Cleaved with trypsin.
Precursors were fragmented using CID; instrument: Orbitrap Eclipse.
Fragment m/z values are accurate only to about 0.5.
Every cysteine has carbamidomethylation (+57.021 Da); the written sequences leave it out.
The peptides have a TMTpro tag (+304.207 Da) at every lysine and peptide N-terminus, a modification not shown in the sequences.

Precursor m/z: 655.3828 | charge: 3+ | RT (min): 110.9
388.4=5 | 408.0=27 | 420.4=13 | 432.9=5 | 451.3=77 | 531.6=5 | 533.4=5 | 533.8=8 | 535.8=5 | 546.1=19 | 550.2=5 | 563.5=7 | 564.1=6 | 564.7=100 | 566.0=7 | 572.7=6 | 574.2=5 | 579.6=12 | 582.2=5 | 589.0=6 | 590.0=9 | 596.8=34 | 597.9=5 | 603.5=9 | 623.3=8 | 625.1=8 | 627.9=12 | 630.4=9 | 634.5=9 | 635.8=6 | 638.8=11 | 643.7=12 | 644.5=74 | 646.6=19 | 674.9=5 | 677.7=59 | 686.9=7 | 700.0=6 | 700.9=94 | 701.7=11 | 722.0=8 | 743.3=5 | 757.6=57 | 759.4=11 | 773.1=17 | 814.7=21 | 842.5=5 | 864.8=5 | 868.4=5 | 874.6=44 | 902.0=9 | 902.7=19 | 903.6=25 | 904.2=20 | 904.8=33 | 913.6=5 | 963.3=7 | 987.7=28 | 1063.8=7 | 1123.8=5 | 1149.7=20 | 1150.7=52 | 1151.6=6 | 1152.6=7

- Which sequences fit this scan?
  1. DLPEDLYHLIK - secure, 99%

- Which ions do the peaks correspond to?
  y1 451.3
y2 564.7
y3 677.7
y4 814.7
y4++ 408.0
y6++ 546.1
y7++ 603.5
y10++ 773.1
b1 420.4
b2 533.4
b3 630.4
b4 759.4
b5 874.6
b6 987.7
b7 1150.7
b8++ 644.5
b9++ 700.9
b10++ 757.6
b7 isotope 1151.6

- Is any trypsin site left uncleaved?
  It has none.

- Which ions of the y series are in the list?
  y1, y2, y3, y4, y6, y7 and y10.

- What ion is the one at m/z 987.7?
  m/z 987.7 is assigned as b6, that is, the first 6 residues (DLPEDL), charge 1+.

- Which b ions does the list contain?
  b1, b2, b3, b4, b5, b6, b7, b8, b9 and b10.